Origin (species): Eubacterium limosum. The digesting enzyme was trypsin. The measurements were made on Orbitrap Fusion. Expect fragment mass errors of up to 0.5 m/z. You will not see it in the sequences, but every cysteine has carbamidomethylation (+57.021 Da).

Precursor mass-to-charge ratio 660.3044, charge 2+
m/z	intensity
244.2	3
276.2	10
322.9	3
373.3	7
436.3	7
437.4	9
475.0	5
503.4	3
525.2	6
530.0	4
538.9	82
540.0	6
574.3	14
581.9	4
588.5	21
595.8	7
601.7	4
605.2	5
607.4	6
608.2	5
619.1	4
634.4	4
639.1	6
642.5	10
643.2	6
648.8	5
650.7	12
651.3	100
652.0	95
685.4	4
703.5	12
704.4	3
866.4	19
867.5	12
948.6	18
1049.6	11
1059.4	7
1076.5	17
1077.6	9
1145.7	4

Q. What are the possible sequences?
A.
1) ENPLYEHFDR (0.99)

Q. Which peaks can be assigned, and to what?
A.
| m/z | ion |
|---|---|
| 244.2 | b2+ |
| 436.3 | b4-H2O+ |
| 437.4 | y3+ or b4-NH3+ |
| 538.9 | y8++ |
| 574.3 | y4+ |
| 595.8 | y9++ |
| 651.3 | precursor-H2O++ |
| 685.4 | y5-H2O+ |
| 703.5 | y5+ |
| 704.4 | y5+ iso1 |
| 866.4 | y6+ |
| 867.5 | y6+ iso1 |
| 1076.5 | y8+ |
| 1077.6 | y8+ iso1 |